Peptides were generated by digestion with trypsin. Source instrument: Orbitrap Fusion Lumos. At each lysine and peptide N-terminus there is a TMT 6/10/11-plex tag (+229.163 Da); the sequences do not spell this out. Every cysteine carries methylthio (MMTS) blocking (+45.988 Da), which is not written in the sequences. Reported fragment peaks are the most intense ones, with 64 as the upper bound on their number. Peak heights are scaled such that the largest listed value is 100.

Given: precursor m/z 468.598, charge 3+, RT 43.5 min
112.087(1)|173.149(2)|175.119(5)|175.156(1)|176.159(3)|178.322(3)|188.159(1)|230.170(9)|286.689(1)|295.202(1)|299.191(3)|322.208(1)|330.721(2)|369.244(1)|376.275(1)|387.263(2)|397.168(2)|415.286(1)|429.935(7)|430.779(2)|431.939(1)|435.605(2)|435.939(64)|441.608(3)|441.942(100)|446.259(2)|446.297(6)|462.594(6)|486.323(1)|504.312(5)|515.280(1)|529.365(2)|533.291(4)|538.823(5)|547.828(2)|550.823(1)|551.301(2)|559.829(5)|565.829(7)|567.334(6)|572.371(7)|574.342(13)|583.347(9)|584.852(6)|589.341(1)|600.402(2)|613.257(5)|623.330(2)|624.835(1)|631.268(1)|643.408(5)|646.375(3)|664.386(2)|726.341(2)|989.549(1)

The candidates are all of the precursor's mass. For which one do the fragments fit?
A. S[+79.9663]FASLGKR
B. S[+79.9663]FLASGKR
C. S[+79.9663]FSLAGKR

(C)

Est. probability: 99%
What each peak is: y1 at 175.119; y3++ at 295.202; y4++ at 330.721; y5++ at 387.263; y6++ at 430.779; y7++ at 504.312; b1 at 397.168; b3 at 631.268; y3-NH3 at 572.371; y3-NH3++ at 286.689; y4-NH3 at 643.408; y4-NH3++ at 322.208; b2-H3PO4 at 446.259; b3-H3PO4 at 533.291; b3-H2O at 613.257; b4-H3PO4 at 646.375; b4-H2O at 726.341; p-H3PO4+++ at 435.939; p-H2O+++ at 462.594; internal AGK at 486.323; imm(R-NH3) at 112.087; whole tag at 230.170